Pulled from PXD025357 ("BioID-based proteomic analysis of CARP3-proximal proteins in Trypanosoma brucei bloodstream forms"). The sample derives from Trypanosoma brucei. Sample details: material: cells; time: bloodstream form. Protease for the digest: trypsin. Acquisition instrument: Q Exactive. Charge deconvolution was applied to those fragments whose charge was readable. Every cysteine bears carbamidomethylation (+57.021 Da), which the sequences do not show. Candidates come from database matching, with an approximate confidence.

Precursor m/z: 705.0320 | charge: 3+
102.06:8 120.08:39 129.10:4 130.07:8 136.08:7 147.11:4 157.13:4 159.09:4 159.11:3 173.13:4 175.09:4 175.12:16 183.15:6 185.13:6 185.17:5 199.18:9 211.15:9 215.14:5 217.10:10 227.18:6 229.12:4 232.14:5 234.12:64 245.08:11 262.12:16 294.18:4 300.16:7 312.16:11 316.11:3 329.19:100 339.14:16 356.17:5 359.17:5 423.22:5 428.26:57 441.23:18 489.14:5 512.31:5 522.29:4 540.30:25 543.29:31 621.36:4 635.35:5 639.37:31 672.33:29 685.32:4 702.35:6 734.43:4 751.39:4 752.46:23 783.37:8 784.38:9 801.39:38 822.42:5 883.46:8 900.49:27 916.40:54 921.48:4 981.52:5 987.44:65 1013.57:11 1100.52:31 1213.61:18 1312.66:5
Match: NFPLTEVVILADEEDVPGR
Probability: 99%
Mods: none
Calculated monoisotopic mass: 2112.0739 Da
Error: +0.1 ppm
Share of listed intensity explained: 80%
Bond coverage: 13 of 18
Protein match: Inactive metacaspase-4 (MCA4, Q8T8E5)
Measured neutral mass: 2112.074 Da
Residues whose order the peaks leave open: N1-F2, L4-E6, D12-E13
Peak annotations: immonium E = 102.06, immonium F = 120.08, int(LA-CO) = 157.13, y(1) = 175.12, int(PL-CO) = 183.15, int(LA) = 185.13, int(IL-CO) = 199.18, int(PL) = 211.15, int(LT) = 215.14, int(IL) = 227.18, int(EV) = 229.12, y(2) = 232.14, a(2) = 234.12, int(DE) = 245.08, b(2) = 262.12, int(LAD) = 300.16, y(3)-NH3 = 312.16, int(ADE) = 316.11, y(3) = 329.19, b(3) = 359.17, y(4) = 428.26, int(PLTE) = 441.23, int(DEED) = 489.14, int(PLTEV) = 540.30, y(5) = 543.29, int(PLTEVV) = 639.37, y(6) = 672.33, b(6)-NH3 = 685.32, b(6) = 702.35, y(7)-H2O = 783.37, b(7)-NH3 = 784.38, b(8)-NH3 = 883.46, b(8) = 900.49, y(8) = 916.40, y(9) = 987.44, b(9) = 1013.57, y(10) = 1100.52, y(11) = 1213.61